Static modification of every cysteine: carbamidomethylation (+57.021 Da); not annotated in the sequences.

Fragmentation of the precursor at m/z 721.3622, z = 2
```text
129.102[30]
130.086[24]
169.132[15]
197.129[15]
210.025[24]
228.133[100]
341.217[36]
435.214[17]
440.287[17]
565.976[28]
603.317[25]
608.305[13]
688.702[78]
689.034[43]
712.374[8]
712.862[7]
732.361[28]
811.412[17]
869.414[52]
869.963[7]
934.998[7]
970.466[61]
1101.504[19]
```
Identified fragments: 228.133 = b2, 341.217 = b3, 435.214 = y8++, 603.317 = y6, 732.361 = y7, 869.414 = y8, 970.466 = y9, 1101.504 = y10
Proposed peptides: {"LNLMTHESNVAGR": "99%"}
Calculated mass: 1440.7143 Da
Share of listed intensity explained: 50%
Cleavages seen: 6 of 12
From protein: Outer membrane ferric siderophore receptor (PP_0861, Q88PI9)
Location: 214-226
Species: Pseudomonas putida

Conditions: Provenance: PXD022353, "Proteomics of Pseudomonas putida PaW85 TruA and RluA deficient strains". The sample under study is from Pseudomonas putida KT2440. The sample: strain: PaW85 (KT2440 isogenic); material: whole cells; genotype: truA deletion; medium: M9 glucose + casamino acids; time: mid-log phase. Digest: trypsin. The mass spectrometer was LTQ Orbitrap XL.